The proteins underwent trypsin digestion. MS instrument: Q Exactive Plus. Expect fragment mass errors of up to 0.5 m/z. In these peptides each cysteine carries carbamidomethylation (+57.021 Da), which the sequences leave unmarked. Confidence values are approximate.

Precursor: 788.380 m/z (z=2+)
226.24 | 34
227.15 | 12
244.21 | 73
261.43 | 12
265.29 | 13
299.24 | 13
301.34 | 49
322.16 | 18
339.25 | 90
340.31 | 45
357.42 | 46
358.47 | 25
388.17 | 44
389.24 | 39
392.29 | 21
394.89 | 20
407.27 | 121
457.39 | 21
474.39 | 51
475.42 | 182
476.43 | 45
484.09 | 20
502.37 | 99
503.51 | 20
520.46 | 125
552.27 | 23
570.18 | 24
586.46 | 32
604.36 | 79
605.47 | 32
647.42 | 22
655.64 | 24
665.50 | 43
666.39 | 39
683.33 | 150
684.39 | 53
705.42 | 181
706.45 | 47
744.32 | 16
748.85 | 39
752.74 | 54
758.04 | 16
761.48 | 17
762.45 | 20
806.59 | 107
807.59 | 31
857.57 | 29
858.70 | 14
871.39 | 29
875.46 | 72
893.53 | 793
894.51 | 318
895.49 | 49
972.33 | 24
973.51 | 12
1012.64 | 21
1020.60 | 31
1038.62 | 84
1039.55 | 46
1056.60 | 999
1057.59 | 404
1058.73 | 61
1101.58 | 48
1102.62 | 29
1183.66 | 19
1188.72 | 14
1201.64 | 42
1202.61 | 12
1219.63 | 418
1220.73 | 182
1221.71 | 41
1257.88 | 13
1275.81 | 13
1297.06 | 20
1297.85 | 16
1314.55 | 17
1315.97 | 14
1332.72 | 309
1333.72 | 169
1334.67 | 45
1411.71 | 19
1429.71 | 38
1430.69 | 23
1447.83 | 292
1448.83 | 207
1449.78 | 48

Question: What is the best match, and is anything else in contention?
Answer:
  KDLYYSTTESSGPK | high, 99%

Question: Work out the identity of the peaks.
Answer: y3 at 301.34, y4 at 388.17, y5 at 475.42, y6 at 604.36, y7 at 705.42, y8 at 806.59, y9 at 893.53, y10 at 1056.60, y11 at 1219.63, y12 at 1332.72, y13 at 1447.83, b3 at 357.42, b4 at 520.46, b5 at 683.33, b7 at 871.39, b9 at 1101.58, y5-H2O at 457.39, y6-H2O at 586.46, y9-H2O at 875.46, y10-H2O at 1038.62, y11-H2O at 1201.64, b3-H2O at 339.25, b4-H2O at 502.37, b5-H2O at 665.50, b13-H2O at 1411.71, y5+i at 476.43, b4-H2O+i at 503.51, y6+i at 605.47, b5+i at 684.39, y7+i at 706.45, y8+i at 807.59, y9+i at 894.51, y10+i at 1057.59, b9+i at 1102.62, y11+i at 1220.73, y12+i at 1333.72, y13+i at 1448.83

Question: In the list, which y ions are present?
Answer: y3, y4, y5, y6, y7, y8, y9, y10, y11, y12 and y13.

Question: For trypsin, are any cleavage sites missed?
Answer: Cleavage did not occur after K1; the total is 1.